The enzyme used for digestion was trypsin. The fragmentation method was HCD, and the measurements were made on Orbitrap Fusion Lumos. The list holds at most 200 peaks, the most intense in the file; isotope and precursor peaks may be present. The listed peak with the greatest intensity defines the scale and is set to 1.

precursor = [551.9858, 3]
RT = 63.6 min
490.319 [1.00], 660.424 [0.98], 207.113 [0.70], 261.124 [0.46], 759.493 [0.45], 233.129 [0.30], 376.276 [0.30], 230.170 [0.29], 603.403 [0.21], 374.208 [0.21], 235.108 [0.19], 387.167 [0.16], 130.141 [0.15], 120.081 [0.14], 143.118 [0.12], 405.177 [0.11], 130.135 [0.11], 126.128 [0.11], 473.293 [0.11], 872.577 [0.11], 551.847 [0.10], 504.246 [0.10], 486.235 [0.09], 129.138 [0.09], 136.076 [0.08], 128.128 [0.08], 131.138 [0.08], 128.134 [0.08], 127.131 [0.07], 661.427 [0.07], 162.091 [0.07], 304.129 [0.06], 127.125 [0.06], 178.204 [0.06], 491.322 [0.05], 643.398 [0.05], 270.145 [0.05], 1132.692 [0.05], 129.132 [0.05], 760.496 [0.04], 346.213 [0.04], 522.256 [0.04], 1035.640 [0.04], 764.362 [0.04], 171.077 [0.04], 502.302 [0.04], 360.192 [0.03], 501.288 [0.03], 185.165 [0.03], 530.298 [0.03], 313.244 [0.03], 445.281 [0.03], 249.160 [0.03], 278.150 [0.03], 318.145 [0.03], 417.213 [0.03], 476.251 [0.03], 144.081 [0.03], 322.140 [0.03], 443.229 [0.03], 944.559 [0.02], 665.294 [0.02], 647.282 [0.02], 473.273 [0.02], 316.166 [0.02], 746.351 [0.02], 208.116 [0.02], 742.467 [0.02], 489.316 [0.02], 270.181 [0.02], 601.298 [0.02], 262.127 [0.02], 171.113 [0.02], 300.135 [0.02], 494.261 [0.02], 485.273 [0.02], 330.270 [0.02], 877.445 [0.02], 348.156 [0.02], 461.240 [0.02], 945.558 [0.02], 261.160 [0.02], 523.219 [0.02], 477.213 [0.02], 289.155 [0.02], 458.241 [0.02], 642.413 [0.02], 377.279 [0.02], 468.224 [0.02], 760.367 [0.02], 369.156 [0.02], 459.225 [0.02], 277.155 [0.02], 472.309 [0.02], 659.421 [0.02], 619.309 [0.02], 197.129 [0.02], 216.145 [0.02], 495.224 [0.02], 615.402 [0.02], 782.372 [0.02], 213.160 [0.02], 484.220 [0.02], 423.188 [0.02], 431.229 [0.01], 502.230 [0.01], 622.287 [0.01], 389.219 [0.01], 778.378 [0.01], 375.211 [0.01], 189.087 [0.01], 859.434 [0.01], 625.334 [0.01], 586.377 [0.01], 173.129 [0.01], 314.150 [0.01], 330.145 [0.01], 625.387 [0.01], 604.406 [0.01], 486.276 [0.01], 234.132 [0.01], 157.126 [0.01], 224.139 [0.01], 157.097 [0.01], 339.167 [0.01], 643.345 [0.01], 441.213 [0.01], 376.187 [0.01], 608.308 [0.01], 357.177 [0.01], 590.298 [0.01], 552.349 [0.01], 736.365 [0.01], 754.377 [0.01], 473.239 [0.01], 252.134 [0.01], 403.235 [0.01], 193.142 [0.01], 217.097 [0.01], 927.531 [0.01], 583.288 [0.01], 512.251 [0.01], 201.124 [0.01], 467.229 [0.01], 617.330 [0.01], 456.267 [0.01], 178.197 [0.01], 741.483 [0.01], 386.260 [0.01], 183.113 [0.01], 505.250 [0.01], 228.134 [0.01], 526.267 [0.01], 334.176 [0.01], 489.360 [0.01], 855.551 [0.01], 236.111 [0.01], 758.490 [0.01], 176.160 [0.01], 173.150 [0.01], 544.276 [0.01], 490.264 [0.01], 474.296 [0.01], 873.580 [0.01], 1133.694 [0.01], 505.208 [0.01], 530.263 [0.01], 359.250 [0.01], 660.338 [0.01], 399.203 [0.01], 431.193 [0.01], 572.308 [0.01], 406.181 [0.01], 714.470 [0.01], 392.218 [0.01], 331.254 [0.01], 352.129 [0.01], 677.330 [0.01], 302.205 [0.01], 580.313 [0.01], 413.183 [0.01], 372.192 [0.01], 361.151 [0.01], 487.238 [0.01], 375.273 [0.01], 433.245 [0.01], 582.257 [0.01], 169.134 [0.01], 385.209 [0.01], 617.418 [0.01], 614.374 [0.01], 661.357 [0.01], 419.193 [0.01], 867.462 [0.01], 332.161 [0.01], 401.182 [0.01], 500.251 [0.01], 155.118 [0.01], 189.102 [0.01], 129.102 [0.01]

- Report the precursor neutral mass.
  1652.936 Da, obtained as 3 × (m/z − 1.00728).

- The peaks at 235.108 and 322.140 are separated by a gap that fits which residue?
  With a residue mass of 87.032, serine (S) matches the gap of 87.032.

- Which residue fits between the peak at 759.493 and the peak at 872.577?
  The spacing comes out at 113.084. That corresponds to leucine or isoleucine (L/I), residue mass 113.084.

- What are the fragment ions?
  376.276 (y1), 490.319 (y2), 603.403 (y3), 302.205 (y3²⁺), 660.424 (y4), 759.493 (y5), 872.577 (y6), 1035.640 (y7), 1132.692 (y8), 235.108 (b2), 322.140 (b3), 423.188 (b4), 522.256 (b5), 619.309 (b6), 782.372 (b7), 359.250 (y1-NH3), 472.309 (y2-H2O), 473.293 (y2-NH3), 586.377 (y3-NH3), 642.413 (y4-H2O), 643.398 (y4-NH3), 742.467 (y5-NH3), 855.551 (y6-NH3), 217.097 (b2-H2O), 304.129 (b3-H2O), 405.177 (b4-H2O), 504.246 (b5-H2O), 601.298 (b6-H2O), 764.362 (b7-H2O), 877.445 (b8-H2O), 207.113 (a2), 494.261 (a5), 754.377 (a7), 129.102 (int. VG-CO), 143.118 (int. GI-CO), 157.097 (int. VG), 169.134 (int. VP-CO), 171.077 (int. ST-H2O), 171.113 (int. GI), 173.129 (int. TV-CO), 183.113 (int. TV-H2O), 185.165 (int. IV-CO), 189.087 (int. ST), 197.129 (int. VP), 201.124 (int. TV), 213.160 (int. IV), 228.134 (int. IN), 233.129 (int. PY-CO), 249.160 (int. YI-CO), 261.124 (int. PY), 270.181 (int. IVG), 277.155 (int. YI), 360.192 (int. VPY), 374.208 (int. PYI), 385.209 (int. STVP), 433.245 (int. YIVG), 461.240 (int. TVPY), 473.273 (int. VPYI), 530.298 (int. PYIVG), 120.081 (imm(F)), 136.076 (imm(Y)), 230.170 (tag ion), 126.128 (reporter), 127.125 (reporter), 127.131 (reporter), 128.128 (reporter), 128.134 (reporter), 129.132 (reporter), 129.138 (reporter), 130.135 (reporter), 130.141 (reporter), 131.138 (reporter), 208.116 (a2 iso1), 234.132 (int. PY-CO iso1), 236.111 (b2 iso1), 262.127 (int. PY iso1), 375.211 (int. PYI iso1), 377.279 (y1 iso1), 406.181 (b4-H2O iso1), 474.296 (y2-NH3 iso1), 491.322 (y2 iso1), 505.250 (b5-H2O iso1), 604.406 (y3 iso1), 661.427 (y4 iso1), 760.496 (y5 iso1), 873.580 (y6 iso1), 1133.694 (y8 iso1)

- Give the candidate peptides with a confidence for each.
  1. SFSTVPYIVGINK[+229.1629] | 99%